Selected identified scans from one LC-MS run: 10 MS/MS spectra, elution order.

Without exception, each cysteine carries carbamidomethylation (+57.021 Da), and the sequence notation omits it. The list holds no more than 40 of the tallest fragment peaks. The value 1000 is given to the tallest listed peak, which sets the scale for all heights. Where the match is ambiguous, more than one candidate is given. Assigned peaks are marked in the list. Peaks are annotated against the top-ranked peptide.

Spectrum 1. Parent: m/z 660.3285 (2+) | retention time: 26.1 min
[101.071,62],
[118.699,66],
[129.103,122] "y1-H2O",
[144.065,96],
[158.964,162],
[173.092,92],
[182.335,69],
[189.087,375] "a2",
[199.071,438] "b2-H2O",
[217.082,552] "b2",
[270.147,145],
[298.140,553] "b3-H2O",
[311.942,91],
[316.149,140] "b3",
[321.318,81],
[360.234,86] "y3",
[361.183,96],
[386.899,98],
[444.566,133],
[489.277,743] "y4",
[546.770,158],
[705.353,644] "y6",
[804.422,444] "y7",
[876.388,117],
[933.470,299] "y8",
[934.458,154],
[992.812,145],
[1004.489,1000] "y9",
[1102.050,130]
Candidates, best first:
1. DTVAEVTDERGK | 99%
Cleavages seen: 7 of 11
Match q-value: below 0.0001
From protein: V-type ATP synthase alpha chain (atpA, A0A0B7GVM1)

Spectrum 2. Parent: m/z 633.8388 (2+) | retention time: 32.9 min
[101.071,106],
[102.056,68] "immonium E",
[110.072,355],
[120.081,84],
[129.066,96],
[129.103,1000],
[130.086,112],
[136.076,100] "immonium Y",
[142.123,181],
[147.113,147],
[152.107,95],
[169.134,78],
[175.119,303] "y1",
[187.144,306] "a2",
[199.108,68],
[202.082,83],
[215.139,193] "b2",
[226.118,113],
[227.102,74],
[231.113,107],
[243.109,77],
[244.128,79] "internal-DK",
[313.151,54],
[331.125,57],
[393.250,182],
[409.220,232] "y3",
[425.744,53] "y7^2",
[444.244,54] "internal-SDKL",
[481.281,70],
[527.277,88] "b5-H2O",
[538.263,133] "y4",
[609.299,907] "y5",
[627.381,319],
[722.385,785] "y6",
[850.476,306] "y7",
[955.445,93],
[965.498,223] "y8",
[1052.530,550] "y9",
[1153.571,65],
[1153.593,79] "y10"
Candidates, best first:
1. LTSDKLAEYAR | 99%
Cleavages seen: 9 of 10
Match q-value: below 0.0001

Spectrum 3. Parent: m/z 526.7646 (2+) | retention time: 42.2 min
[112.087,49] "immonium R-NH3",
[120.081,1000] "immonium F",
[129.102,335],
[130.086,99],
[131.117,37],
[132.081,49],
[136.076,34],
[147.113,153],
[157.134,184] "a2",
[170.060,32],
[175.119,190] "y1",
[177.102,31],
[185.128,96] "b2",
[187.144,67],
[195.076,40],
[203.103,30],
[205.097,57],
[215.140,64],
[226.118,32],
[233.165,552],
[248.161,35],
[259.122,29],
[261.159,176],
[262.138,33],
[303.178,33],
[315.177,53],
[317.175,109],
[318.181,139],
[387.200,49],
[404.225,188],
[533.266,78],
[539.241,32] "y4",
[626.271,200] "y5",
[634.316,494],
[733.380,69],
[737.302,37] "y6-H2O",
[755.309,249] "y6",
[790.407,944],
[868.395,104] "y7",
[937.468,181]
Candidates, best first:
1. ALIESGFCR | 99%
Cleavages seen: 5 of 8
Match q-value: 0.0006
Likely interfering peptide: LFGVTETGAR (2+, m/z 525.78): b2 261.159, y3 303.178, b3 318.181, y4 404.225, y5 533.266, y6 634.316, y7 733.380, y8 790.407, y9 937.468

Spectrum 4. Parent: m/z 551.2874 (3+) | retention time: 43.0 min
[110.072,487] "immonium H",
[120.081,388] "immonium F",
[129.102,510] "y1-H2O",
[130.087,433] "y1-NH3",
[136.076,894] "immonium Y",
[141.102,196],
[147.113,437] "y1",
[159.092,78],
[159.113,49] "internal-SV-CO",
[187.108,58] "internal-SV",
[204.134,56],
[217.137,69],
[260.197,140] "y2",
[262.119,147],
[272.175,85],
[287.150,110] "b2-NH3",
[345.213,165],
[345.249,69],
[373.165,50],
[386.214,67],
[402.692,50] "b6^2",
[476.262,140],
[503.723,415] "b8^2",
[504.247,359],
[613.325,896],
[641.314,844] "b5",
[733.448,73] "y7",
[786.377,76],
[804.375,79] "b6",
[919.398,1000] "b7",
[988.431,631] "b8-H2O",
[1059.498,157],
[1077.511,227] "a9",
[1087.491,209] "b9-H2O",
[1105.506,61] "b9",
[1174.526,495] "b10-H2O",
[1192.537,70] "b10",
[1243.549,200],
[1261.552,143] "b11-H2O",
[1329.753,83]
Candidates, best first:
1. FRAEHYDSVSSILK | 99%
Cleavages seen: 8 of 13
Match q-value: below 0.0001

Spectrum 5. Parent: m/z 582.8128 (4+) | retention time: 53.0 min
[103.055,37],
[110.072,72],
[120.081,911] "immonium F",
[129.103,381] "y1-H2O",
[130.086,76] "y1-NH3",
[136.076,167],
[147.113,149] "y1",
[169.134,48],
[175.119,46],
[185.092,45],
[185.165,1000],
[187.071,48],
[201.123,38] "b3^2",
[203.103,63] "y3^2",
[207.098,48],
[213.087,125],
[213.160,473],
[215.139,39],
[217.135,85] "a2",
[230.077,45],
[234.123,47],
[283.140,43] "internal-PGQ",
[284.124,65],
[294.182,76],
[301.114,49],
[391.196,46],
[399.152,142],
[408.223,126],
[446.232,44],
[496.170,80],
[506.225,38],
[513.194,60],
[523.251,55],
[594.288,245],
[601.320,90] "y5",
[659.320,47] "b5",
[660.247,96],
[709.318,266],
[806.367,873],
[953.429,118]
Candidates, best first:
1. MIREEIDPGQAFIKVPVEEK | 90%
Cleavages seen: 5 of 19
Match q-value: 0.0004
From protein: CoA-transferase subunit beta (gctB, A0A0B7GUQ3)
Likely interfering peptide: VIFPDADNFK (2+, m/z 583.30): b2 213.160, y2 294.182, y3 408.223, y4 523.251, y5 594.288, y6 709.318, y7 806.367

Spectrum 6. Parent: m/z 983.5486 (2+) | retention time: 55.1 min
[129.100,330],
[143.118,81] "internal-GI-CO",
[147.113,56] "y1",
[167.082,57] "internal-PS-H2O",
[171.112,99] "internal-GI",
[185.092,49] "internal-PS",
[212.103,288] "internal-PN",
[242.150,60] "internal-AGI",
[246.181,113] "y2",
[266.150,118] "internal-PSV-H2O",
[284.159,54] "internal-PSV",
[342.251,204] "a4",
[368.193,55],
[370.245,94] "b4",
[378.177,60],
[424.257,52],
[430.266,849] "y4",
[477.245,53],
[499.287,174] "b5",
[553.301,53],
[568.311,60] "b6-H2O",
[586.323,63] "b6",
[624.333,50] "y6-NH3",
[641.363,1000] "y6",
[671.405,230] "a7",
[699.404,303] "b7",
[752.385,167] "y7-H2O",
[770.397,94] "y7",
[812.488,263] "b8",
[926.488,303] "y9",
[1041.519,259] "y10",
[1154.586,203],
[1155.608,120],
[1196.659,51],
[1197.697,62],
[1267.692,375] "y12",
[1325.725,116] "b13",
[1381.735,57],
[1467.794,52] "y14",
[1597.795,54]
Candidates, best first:
1. KAGIESIIIDGVEPNPSVK | 99%
Cleavages seen: 12 of 18
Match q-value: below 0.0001

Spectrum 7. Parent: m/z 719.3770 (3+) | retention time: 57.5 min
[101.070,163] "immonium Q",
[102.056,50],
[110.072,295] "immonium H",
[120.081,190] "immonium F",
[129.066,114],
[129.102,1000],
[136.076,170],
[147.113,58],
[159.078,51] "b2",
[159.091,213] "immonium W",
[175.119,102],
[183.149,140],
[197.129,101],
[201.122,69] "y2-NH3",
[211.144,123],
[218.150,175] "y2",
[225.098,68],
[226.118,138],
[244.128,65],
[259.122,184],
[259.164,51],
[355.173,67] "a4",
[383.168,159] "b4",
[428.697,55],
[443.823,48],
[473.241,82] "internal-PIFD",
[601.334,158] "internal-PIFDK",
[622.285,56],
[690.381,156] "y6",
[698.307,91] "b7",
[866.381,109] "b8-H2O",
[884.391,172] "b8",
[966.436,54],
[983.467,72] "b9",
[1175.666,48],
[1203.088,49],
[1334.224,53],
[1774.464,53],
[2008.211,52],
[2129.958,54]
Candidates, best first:
1. SASHIDSWVQQVKPIFDKA | 90%
Cleavages seen: 7 of 18
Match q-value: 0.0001
From protein: Flavodoxin (FUT82_06030, A0A0B7GVF8)

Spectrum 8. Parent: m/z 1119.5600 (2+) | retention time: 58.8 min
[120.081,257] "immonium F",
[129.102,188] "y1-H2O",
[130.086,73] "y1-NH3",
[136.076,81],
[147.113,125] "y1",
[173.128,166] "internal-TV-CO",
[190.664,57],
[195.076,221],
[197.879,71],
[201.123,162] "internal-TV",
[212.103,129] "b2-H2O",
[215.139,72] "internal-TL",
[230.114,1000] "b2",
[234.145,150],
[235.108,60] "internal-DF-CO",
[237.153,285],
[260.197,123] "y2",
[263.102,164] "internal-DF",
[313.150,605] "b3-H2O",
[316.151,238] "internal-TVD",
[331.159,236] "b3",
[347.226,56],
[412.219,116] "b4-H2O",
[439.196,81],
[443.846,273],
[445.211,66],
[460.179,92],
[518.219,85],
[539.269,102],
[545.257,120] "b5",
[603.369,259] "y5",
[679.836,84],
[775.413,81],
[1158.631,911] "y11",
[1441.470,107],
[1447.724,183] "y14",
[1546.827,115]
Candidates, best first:
1. TQTVDFVSSDPNSGTVTLEIK | 90%
Cleavages seen: 8 of 20
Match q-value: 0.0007

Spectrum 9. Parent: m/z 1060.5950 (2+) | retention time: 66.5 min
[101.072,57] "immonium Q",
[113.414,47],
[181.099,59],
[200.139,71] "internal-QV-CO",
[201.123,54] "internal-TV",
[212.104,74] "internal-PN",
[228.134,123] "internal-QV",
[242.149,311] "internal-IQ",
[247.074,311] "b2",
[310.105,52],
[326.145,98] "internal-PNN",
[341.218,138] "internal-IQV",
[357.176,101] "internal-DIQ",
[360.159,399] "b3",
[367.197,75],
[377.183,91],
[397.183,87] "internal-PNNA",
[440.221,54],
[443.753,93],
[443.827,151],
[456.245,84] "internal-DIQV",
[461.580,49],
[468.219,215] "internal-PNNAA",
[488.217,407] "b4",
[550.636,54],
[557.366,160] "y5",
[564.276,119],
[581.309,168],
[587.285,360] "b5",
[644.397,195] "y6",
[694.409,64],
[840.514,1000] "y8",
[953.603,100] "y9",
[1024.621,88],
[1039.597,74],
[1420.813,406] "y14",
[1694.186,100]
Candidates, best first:
1. MDIQVIPNNAALPVSPTVIK | 99%
Cleavages seen: 9 of 19
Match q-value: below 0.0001
From protein: Cell division protein FtsZ (ftsZ, A0A0B7GQU0)

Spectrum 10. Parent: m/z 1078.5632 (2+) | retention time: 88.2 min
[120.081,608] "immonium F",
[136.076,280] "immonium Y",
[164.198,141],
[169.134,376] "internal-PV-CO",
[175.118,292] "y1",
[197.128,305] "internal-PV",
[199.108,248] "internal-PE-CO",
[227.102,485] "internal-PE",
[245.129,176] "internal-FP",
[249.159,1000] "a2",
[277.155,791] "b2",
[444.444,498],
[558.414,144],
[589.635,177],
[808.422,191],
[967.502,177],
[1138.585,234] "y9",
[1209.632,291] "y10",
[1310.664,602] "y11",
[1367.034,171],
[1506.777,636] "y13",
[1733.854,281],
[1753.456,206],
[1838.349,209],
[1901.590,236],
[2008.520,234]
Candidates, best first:
1. IYFPEPVTAESWFTSLIR | 90%
Cleavages seen: 6 of 17
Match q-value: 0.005
From protein: Carbohydrate kinase, FGGY family protein (FUT82_04330, A0A0B7GVZ8)

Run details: Experimental condition: material: cell pellet. Peptides were generated by digestion with trypsin. Mass spectrometer: Q Exactive.